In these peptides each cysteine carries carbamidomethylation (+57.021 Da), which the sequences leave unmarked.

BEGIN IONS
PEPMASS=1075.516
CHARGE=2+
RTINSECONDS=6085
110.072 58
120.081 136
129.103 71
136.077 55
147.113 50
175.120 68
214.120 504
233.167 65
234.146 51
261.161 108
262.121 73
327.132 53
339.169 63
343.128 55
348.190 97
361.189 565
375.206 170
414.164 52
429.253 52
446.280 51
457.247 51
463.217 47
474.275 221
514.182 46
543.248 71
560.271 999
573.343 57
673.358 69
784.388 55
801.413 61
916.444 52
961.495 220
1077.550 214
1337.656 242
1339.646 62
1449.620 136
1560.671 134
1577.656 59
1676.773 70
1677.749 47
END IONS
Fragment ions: 560.27 -> y5, 361.19 -> b3, 214.12 -> b2, 474.28 -> b4, 375.21 -> int(NFL), 120.08 -> imm(F), 1449.62 -> y13, 1560.67 -> y14-NH3, 261.16 -> int(FL), 348.19 -> y3, 262.12 -> int(NF), 129.10 -> y1-H2O, 543.25 -> y5-NH3, 1676.77 -> y15, 673.36 -> y6, 233.17 -> int(FL-CO), 801.41 -> y7, 573.34 -> b5, 784.39 -> y7-NH3, 327.13 -> int(PDN), 414.16 -> int(PDNS), 916.44 -> y8, 457.25 -> b4-NH3, 446.28 -> a4, 234.15 -> y2, 147.11 -> y1, 463.22 -> y4
Proposed sequence: VNFLVQN(+0.98)GETMDQIPDNSK (confidence 90%)
Elemental formula: C91H144N24O34S
Bonds covered: 13 of 18
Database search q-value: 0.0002
Protein match: 2-methoxy-6-polyprenyl-1,4-benzoquinol methylase, mitochondrial (COQ5, Q59ZE2)
Measured neutral mass: 2149.017 Da
Residues whose order the peaks leave open: V1-N2, N7-M11

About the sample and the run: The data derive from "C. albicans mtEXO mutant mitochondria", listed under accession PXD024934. Sample origin: Candida albicans. Experimental condition: material: isolated mitochondria; extract: FASP trypsin digest. Proteins were subjected to digestion with trypsin. Spectra were acquired by HCD fragmentation; the instrument was LTQ Orbitrap Elite.